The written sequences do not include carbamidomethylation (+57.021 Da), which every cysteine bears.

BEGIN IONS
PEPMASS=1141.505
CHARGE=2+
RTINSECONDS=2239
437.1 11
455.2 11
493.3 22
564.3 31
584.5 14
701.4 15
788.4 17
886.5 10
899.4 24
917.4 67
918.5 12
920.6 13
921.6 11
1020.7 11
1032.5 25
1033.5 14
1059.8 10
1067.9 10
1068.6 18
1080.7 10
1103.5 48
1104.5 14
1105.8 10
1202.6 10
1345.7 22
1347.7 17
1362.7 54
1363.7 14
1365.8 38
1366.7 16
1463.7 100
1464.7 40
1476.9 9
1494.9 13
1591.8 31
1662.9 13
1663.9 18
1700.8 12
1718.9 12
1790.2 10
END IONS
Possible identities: {"ELTEFAKTCVADESHAGCEK": "very strong"}
Calculated mass: 2280.9991 Da | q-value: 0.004 | Protein match: Albumin (ALB, P02769) | Location: 69-88 | Neutral mass: 2280.995 Da
Fragment assignments: b4-18 (455.2), y4 (493.3), y5 (564.3), y6 (701.4), y7 (788.4), y8-18 (899.4), y8 (917.4), y8+i (918.5), b8 (920.6), y18^2 (1020.7), y9 (1032.5), y9+i (1033.5), b9 (1080.7), y10 (1103.5), y10+i (1104.5), y11 (1202.6), y12-17 (1345.7), b12-18 (1347.7), y12 (1362.7), y12+i (1363.7), b12 (1365.8), b12+i (1366.7), y13 (1463.7), y13+i (1464.7), b13 (1494.9), y14 (1591.8), y15 (1662.9), b15-18 (1700.8), b15 (1718.9)

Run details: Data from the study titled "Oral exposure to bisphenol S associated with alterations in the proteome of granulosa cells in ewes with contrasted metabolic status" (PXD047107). The sample was taken from Ovis aries. Sample details: strain: Ile-de-France; material: granulosa cells from preovulatory follicles; fraction: gel band 2. Digestion: trypsin. Instrument | LTQ Orbitrap Velos. Fragment tolerance: 0.5 m/z.